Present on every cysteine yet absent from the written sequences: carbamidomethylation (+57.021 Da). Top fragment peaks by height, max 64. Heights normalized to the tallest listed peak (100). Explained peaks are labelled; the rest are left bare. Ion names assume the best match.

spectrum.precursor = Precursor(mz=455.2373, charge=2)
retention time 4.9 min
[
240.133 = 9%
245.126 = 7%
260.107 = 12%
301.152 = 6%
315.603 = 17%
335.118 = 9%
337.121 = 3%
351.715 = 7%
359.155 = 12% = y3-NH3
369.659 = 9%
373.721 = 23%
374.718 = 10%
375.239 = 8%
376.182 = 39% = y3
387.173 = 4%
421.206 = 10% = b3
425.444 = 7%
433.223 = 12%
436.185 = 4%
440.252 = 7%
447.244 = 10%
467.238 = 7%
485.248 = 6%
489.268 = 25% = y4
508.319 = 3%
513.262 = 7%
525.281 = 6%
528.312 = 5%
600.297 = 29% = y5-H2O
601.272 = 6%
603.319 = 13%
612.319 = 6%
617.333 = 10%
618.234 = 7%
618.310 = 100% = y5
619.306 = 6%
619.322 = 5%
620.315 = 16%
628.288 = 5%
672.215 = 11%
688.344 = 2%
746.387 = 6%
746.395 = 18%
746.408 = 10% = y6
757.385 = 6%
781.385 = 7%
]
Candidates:
  YKEINDK - secure, 98%
PTMs: none
Chemical formula: C40H64N10O14
Monoisotopic mass: 908.4603 Da
Precursor error: -0.3 ppm
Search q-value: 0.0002
Protein match: Hypothetical amino-acid ABC transporter, periplasmic binding protein protein (BruAb1_0874, Q57DP4)
Protein's organism: Brucella abortus
Neutral mass: 908.460 Da
Residues the ladder does not order: N5-K7

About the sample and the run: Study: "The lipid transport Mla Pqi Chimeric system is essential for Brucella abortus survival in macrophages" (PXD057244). Source organism: Brucella abortus. Sample details: material: cell lysate; extract: Strep-tag affinity pull-down of MpcA (MagStrep XT beads). The enzyme used for digestion was trypsin. Instrument | timsTOF Pro.